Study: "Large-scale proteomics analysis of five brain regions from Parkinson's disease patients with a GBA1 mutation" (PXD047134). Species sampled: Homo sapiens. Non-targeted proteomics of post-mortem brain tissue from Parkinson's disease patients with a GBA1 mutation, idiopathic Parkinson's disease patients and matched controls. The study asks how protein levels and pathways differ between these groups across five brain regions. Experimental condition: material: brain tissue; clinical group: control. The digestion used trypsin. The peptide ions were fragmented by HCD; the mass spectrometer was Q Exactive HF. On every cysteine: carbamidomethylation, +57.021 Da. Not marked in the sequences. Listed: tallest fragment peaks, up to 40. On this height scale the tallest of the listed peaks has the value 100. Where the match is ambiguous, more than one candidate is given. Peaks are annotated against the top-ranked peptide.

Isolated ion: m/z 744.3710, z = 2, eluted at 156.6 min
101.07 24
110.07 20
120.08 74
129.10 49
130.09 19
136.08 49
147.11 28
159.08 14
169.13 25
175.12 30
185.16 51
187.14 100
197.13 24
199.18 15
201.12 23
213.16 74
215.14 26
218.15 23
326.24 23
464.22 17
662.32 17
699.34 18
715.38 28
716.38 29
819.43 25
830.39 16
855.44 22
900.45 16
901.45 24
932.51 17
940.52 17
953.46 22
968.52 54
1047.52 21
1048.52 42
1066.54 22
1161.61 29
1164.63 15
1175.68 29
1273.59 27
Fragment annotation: 129.10 is y1-H2O; 130.09 is y1-NH3; 147.11 is y1; 187.14 is a2; 197.13 is b2-H2O; 215.14 is b2; 464.22 is y4; 819.43 is y7; 932.51 is y8; 1273.59 is y11
Best match: TLN[Ammonia-loss]DELEIIEGMK
Chance of being right: 0.40
Competing matches: another sequence or form 0.60
Neutral mass: 1486.727 Da